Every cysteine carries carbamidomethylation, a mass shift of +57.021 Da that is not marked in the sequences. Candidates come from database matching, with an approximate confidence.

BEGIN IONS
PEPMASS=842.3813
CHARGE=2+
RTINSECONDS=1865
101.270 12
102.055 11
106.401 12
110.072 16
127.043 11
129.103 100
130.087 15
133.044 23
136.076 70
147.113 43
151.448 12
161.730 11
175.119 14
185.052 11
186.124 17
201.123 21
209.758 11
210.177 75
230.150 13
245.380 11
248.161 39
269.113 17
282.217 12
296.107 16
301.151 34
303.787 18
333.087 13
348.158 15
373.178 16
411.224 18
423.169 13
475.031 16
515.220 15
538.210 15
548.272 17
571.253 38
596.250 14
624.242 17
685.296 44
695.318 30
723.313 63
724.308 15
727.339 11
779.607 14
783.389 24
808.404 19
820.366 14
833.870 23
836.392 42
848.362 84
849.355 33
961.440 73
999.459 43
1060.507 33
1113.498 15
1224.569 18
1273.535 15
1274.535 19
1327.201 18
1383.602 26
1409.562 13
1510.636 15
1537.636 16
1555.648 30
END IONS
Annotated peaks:
- 129.103: y(1)-H2O
- 130.087: y(1)-NH3
- 133.044: Imm-C(cam)
- 136.076: Imm-Y
- 147.113: y(1)
- 186.124: b(2)
- 230.150: y(2)-H2O
- 248.161: y(2)
- 301.151: b(3)
- 333.087: int GDC
- 411.224: y(3)
- 423.169: int CYV
- 571.253: y(4)
- 596.250: a(5)
- 624.242: b(5)
- 685.296: y(5)
- 695.318: a(6)
- 723.313: b(6)
- 808.404: a(7)
- 833.870: prec-NH3++
- 836.392: b(7)
- 848.362: y(6)
- 961.440: y(7)
- 999.459: b(8)
- 1060.507: y(8)
- 1113.498: b(9)
- 1273.535: b(10)
- 1274.535: b(10) iso1
- 1383.602: y(10)
- 1537.636: b(12)
- 1555.648: y(12)
Top candidate: KGDCYVIYNCYTK, probability 99%
Formula: C74H110N18O23S2; Monoisotopic mass: 1682.7433 Da; Precursor mass error: +2.8 ppm; Share of listed intensity explained: 65%; Cleavages seen: 11 of 12; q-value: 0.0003; Protein: Adseverin-like (LOC116296709, A0A6P8I6H3); Residues whose order the peaks leave open: C4-Y5

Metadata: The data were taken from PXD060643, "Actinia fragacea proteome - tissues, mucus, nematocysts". The sample was prepared from Actinia fragacea. Experimental condition: extract: SDT buffer protein extract, trypsin digest. Proteolysis was carried out with trypsin. The spectra come from Q Exactive HF, and fragmentation was by HCD.